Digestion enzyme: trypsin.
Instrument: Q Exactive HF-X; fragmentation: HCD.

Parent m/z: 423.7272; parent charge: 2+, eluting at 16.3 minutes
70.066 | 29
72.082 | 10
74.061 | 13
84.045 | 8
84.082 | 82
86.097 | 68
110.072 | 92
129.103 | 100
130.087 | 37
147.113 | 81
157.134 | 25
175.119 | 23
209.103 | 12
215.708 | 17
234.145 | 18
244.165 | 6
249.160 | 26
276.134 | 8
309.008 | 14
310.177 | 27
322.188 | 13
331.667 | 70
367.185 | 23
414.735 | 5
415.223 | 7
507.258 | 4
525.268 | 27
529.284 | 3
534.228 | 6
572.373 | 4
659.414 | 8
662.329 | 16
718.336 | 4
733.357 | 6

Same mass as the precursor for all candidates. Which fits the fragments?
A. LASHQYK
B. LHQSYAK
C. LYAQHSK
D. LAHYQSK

D. Looking at matched b and y ions, we get 6 for A, 3 for B, 4 for C and 8 for D.

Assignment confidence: secure
Annotation:
84.045 → Imm-Q-NH3
84.082 → Imm-K-NH3
86.097 → Imm-L/I
110.072 → Imm-H
129.103 → y1-H2O
130.087 → y1-NH3
147.113 → y1
157.134 → a2
209.103 → internal AH
234.145 → y2
322.188 → b3
331.667 → y5 2+
367.185 → y6 2+
507.258 → y4-H2O
525.268 → y4
662.329 → y5
733.357 → y6